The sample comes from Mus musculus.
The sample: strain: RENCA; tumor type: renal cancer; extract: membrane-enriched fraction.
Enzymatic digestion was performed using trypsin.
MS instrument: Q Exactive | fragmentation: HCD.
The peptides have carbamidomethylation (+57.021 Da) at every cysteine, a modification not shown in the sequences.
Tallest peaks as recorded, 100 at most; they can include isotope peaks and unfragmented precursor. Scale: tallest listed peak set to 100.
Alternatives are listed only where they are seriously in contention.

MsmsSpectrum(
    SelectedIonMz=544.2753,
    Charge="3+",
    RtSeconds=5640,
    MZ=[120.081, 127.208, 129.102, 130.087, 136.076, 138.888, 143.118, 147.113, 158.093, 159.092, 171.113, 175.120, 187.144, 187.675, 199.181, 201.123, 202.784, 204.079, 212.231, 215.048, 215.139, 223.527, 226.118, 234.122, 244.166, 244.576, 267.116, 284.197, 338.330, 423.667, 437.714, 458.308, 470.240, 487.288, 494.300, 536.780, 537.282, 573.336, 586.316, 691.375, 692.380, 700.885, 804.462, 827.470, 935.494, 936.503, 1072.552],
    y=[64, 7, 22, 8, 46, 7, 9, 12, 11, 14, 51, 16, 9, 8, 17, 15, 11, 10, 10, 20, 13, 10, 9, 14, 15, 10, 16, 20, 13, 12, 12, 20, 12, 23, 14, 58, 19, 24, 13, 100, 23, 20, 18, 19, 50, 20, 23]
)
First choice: ACDLVHNFTDAVIR (0.90)
PTMs: only the fixed ones
Formula: C70H111N21O22S
Theoretical neutral mass: 1629.7933 Da
Matched intensity: 42%
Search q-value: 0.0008
Peak labels: 120.08 (F immonium); 143.12 (int AV-CO); 158.09 (y1-NH3); 171.11 (int AV); 175.12 (y1); 204.08 (a2); 284.20 (int AVI); 458.31 (y4); 536.78 (y9++); 537.28 (y9++ iso1); 573.34 (y5); 586.32 (y10++); 935.49 (y8); 936.50 (y8 iso1); 1072.55 (y9)